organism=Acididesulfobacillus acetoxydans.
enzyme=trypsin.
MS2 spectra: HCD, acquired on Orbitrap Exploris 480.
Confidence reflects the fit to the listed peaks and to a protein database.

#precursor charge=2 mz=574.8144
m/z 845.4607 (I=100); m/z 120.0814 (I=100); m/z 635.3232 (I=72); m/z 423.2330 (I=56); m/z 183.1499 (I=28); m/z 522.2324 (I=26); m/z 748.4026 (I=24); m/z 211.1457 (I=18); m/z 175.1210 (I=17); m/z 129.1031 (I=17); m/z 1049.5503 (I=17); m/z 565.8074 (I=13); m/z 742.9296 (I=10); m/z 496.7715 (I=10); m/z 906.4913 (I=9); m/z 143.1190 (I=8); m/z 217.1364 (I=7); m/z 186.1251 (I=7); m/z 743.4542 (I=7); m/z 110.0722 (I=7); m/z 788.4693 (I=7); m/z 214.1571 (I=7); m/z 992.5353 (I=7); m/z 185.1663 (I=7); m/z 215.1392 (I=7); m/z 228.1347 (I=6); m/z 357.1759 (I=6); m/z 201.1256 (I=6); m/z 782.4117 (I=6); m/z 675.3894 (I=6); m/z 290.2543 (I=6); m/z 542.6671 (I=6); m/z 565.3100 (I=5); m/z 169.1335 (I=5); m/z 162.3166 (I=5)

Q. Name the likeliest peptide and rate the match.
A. VGFPILTMDR - 0.99

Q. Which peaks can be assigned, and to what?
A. 120.0814: immonium F, 129.1031: a2, 175.1210: y1, 183.1499: internal-PI-28, 211.1457: internal-PI, 215.1392: internal-LT, 423.2330: y7^2, 496.7715: y8^2, 522.2324: y4, 565.8074: prec-18^2, 635.3232: y5, 748.4026: y6, 845.4607: y7, 992.5353: y8, 1049.5503: y9